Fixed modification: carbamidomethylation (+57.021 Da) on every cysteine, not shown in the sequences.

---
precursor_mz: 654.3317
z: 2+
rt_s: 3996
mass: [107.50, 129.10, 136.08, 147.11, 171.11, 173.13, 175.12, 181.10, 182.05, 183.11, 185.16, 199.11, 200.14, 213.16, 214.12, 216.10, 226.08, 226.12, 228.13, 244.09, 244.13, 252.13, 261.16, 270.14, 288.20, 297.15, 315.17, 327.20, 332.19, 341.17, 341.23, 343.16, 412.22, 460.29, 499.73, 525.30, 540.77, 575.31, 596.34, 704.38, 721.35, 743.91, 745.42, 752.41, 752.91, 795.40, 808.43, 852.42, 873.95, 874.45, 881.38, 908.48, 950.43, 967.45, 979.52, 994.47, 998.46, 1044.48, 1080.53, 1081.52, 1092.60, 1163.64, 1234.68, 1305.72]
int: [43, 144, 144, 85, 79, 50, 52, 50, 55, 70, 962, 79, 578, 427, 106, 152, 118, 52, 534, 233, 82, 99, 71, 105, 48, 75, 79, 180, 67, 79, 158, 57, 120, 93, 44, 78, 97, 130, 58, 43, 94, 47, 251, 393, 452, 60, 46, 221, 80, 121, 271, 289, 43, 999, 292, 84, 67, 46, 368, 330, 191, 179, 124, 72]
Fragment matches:
| m/z | ion |
|---|---|
| 175.12 | y1 +R |
| 288.20 | y2 +L |
| 575.31 | y5 +TGE |
| 795.40 | y7 +GY |
| 852.42 | y8 +G |
| 967.45 | y9 +N(+0.98) |
| 1080.53 | y10 +I |
| 540.77 | y10^2+ |
| 228.13 | b2 +NL |
| 721.35 | y6-17 |
| 200.14 | a2 |
| 343.16 | IN(+0.98)GG internal |
| 136.08 | imm. Y |
Best match: NLIN(+0.98)GGYTGELR
ID confidence: firm, 99%
Not ruled out: -
Monoisotopic mass: 1306.6517 Da; Matched intensity: 31%; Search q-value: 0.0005; Measured neutral mass: 1306.649 Da; Stretches of unproven order: N1-L2, G6-Y7, T8-E10

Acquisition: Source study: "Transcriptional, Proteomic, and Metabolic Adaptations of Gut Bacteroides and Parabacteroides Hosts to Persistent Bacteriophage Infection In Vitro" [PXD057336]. Proteolytic enzyme: trypsin. Spectra were acquired by HCD fragmentation; the instrument was Orbitrap Exploris 480.